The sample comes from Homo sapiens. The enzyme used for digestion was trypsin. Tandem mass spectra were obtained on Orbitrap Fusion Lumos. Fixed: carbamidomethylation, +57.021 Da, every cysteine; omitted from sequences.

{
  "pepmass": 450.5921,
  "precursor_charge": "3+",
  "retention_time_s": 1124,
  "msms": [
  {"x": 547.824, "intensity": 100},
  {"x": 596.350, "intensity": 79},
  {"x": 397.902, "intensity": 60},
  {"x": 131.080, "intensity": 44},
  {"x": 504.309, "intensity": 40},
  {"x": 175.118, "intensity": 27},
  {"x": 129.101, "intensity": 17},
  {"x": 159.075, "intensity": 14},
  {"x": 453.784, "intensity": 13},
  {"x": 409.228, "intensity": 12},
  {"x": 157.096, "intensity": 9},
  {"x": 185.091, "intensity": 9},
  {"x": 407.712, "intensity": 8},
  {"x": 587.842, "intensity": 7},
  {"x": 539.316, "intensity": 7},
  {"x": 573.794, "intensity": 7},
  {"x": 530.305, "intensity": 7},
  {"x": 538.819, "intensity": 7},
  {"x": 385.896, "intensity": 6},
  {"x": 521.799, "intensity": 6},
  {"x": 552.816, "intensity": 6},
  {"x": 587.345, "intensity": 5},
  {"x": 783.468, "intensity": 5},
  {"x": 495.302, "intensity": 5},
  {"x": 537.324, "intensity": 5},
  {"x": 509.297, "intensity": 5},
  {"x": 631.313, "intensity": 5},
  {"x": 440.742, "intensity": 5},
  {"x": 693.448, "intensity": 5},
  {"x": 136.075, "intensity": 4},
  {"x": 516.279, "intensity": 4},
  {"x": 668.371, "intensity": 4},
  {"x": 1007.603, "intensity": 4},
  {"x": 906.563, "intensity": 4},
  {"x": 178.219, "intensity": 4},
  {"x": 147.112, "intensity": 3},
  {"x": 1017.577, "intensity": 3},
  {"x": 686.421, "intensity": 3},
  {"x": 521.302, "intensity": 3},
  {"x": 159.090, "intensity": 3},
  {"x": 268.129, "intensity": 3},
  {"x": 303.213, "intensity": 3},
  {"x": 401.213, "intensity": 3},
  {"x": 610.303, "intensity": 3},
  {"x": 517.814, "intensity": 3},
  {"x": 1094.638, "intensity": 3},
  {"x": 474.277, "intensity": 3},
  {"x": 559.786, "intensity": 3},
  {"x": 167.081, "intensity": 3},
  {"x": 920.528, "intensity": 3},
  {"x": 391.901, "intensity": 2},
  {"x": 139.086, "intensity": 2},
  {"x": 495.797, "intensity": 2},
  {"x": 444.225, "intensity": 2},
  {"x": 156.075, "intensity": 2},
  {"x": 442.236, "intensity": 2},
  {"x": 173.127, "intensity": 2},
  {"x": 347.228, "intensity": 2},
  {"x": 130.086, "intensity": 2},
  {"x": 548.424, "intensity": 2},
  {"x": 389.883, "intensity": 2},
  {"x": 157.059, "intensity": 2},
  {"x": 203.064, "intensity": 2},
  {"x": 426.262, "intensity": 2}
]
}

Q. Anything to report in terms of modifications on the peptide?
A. Yes: dimethylation on K9.

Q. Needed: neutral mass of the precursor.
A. 1348.754 Da, from (m/z − 1.00728) × 3.

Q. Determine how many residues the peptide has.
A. 13 residues long.

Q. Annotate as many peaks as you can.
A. 175.12 y1; 409.23 y3; 537.32 y4; 693.45 y5; 347.23 y5++; 906.56 y8; 453.78 y8++; 1007.60 y9; 504.31 y9++; 1094.64 y10; 547.82 y10++; 596.35 y11++; 397.90 y11+++; 159.08 b2; 495.30 y9-H2O++; 495.80 y9-NH3++; 538.82 y10-H2O++; 539.32 y10-NH3++; 587.35 y11-H2O++; 587.84 y11-NH3++; 131.08 a2; 129.10 internal GV-CO; 157.10 internal GV; 167.08 internal PS-H2O; 185.09 internal PS

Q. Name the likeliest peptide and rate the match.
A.
- SAPSTGGVK(+28.03)KPHR (0.90)